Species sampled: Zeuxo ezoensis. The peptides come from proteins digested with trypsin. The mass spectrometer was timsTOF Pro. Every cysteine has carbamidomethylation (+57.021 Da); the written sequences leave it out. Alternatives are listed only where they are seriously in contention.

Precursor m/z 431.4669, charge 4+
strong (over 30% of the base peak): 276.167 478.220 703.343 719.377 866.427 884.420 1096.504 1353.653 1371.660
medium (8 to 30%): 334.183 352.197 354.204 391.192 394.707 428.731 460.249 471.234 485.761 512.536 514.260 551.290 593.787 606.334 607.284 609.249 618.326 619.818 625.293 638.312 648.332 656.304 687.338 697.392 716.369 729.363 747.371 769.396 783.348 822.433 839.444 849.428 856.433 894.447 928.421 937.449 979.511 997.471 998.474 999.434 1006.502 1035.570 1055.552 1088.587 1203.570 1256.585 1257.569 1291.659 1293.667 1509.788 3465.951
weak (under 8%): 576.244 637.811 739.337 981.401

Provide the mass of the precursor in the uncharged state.
1721.838 Da; that is (m/z − 1.00728) times 4.

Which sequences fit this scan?
* TIHPAYRTGTFSDTR (confident)

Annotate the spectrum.
1371.66 -> y12, 1353.65 -> y12-H2O, 276.17 -> y2, 478.22 -> y4, 884.42 -> y8, 391.19 -> y3, 625.29 -> y5, 607.28 -> y5-H2O, 822.43 -> b7-NH3, 1256.59 -> y11-H2O, 1203.57 -> y10, 334.18 -> b3-H2O, 783.35 -> y7, 352.20 -> b3, 979.51 -> b9-H2O, 593.79 -> y10-NH3++, 1257.57 -> y11-NH3, 839.44 -> b7, 637.81 -> y11++

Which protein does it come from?
Fibroin 2C (A0A8K1W3I9), residues 1135 to 1149.